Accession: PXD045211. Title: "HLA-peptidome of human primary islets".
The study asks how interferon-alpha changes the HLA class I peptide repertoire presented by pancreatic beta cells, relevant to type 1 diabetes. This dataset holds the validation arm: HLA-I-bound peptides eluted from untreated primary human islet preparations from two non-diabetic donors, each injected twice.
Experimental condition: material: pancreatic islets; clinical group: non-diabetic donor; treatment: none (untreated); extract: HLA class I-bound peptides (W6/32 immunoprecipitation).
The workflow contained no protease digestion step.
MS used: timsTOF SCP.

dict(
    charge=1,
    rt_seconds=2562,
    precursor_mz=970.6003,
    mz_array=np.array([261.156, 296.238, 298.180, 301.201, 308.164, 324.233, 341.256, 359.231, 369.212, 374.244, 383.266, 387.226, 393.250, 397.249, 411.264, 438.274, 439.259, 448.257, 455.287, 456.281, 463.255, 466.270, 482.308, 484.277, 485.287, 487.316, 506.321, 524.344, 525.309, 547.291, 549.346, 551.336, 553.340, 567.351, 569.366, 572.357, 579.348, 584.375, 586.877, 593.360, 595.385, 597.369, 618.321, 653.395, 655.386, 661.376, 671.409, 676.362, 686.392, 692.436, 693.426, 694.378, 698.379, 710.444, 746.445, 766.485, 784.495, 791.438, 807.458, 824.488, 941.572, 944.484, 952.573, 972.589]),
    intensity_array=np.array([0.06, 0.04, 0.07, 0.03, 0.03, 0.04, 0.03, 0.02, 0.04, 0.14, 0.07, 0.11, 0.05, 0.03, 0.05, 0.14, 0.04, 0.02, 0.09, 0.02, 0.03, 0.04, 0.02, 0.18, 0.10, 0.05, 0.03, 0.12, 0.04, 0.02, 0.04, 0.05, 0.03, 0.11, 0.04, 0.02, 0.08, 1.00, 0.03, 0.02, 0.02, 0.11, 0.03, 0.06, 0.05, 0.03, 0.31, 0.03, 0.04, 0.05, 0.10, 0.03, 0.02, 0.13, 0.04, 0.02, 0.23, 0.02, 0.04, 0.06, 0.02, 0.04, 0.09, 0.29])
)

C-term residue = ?
The residue is lysine (K).

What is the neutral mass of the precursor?
969.593 Da, obtained as 1 × (m/z − 1.00728).

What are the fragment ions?
261.156 y2 +NK; 374.244 y3 +L; 584.375 y5 +PL; 671.409 y6 +S; 784.495 y7 +L; 387.226 b4; 484.277 b5 +P; 597.369 b6 +L; 710.444 b7 +L; 824.488 b8 +N; 567.351 y5-17; 653.395 y6-18; 766.485 y7-18; 369.212 b4-18; 466.270 b5-18; 579.348 b6-18; 692.436 b7-18; 807.458 b8-17; 359.231 a4; 456.281 a5; 569.366 a6; 952.573 parent-18; 298.180 internal LSP; 324.233 internal PLL; 397.249 internal VLSP; 411.264 internal LSPL; 438.274 internal PLLN; 485.287 b5+i

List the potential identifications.
SVLSPLLNK
Posterior probability: 99%

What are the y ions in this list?
y2, y3, y5, y6 and y7.

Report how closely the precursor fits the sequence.
Since the calculated m/z is 970.5932, the error works out to +7.4 ppm.

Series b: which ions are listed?
b4, b5, b6, b7 and b8.